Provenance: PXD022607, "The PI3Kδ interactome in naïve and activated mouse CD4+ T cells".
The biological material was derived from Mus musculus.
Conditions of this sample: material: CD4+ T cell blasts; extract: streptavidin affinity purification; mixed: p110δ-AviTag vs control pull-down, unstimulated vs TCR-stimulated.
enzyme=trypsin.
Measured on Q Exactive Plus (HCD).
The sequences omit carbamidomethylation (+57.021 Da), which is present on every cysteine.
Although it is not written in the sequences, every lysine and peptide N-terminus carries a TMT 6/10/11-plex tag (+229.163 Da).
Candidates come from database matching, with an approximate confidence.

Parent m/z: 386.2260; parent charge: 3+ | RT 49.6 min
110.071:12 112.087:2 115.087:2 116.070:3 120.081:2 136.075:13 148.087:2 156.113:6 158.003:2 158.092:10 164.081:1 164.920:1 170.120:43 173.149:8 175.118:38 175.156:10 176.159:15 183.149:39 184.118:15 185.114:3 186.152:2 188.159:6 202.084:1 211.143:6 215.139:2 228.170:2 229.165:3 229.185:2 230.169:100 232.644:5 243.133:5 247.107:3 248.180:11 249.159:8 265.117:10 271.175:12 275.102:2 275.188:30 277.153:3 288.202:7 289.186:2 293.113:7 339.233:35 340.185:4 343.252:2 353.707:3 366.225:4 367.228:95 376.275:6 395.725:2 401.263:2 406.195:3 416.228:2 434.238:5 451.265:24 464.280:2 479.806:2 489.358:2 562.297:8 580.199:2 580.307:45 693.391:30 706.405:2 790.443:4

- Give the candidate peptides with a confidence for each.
  1) HPLEYLR - very high

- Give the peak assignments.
  110.071 imm(H)
112.087 imm(R-NH3)
136.075 imm(Y)
158.092 y(1)-NH3
175.118 y(1)
183.149 int(PL-CO)
184.118 b(1)++
211.143 int(PL)
215.139 int(LE-CO)
230.169 intact tag
232.644 b(2)++
243.133 int(LE)
249.159 int(YL-CO)
265.117 int(EY-CO)
271.175 y(2)-NH3
275.102 int(EY-H2O)
277.153 int(YL)
288.202 y(2)
289.186 b(3)++
293.113 int(EY)
339.233 a(1)
340.185 int(PLE)
353.707 b(4)++
367.228 b(1)
395.725 y(6)++
406.195 int(LEY)
434.238 y(3)-NH3
451.265 y(3)
464.280 b(2)
562.297 y(4)-H2O
580.307 y(4)
693.391 y(5)
706.405 b(4)
790.443 y(6)

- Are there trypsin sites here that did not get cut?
  No missed sites.

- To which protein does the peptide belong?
  Asparaginyl-tRNA synthetase (Nars2, Q8BGV0), residues 134 to 140.

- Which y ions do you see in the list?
  y1, y2, y3, y4, y5 and y6.

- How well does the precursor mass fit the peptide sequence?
  Taking 386.2274 as the calculated m/z, the error equals -3.6 ppm.